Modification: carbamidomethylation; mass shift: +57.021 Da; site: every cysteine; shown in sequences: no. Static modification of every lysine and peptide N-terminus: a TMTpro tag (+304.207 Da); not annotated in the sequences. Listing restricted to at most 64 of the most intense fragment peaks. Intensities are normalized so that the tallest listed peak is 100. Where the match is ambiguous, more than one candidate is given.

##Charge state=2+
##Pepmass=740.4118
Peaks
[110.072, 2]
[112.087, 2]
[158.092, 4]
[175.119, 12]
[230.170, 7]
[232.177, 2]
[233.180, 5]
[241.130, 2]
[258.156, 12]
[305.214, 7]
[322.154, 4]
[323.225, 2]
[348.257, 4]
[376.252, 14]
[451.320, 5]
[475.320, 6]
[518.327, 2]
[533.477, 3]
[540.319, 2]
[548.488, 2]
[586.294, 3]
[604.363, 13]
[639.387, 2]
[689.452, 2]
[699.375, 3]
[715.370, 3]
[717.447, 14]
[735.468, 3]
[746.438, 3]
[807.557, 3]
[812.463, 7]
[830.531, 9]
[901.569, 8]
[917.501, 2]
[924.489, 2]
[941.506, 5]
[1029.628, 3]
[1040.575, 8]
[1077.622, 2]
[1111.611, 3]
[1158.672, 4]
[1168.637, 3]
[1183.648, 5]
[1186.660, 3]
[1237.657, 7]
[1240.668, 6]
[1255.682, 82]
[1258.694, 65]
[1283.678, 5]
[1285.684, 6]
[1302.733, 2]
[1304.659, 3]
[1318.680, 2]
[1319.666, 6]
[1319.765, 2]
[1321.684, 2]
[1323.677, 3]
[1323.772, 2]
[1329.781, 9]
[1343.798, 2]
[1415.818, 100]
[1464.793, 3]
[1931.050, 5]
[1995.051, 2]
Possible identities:
1) AVEILAQEM[+15.9949]R (prob. 99%)
Modified residues: oxidation on M9 | Formula: C57[13C]7H111N15[15N]2O20S | Precursor error: +0.2 ppm | Intensity explained: 27% | Bonds covered: 9 of 9 | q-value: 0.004 | Protein: Sterol carrier protein 2 (SCP2, A0A9F2WCJ2) | Species: Python bivittatus | Observed mass: 1478.809 Da | Order taken from the database: none
Ions assigned:
y1: 175.119
y2: 322.154
b1: 376.252
b2: 475.320
b3: 604.363
b4: 717.447
b5: 830.531
b6: 901.569
b7: 1029.628
b8: 1158.672
y1-NH3: 158.092
y2-CH4SO: 258.156
y5-CH4SO: 586.294
y6-CH4SO: 699.375
y7-CH4SO: 812.463
y8-CH4SO: 941.506
y9-CH4SO: 1040.575
a1: 348.257
a4: 689.452
R-NH3 immonium: 112.087
whole tag: 305.214

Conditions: Sample species: Python bivittatus. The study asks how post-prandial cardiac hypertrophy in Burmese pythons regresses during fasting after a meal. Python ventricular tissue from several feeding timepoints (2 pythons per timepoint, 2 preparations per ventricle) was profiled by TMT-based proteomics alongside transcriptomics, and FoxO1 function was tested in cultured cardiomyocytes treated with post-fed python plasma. Experimental condition: material: heart ventricle tissue; mixed: pooled feeding timepoints (TMT multiplex). enzyme=trypsin. The instrument used was Q Exactive HF-X. Charge deconvolution was applied to those fragments whose charge was readable.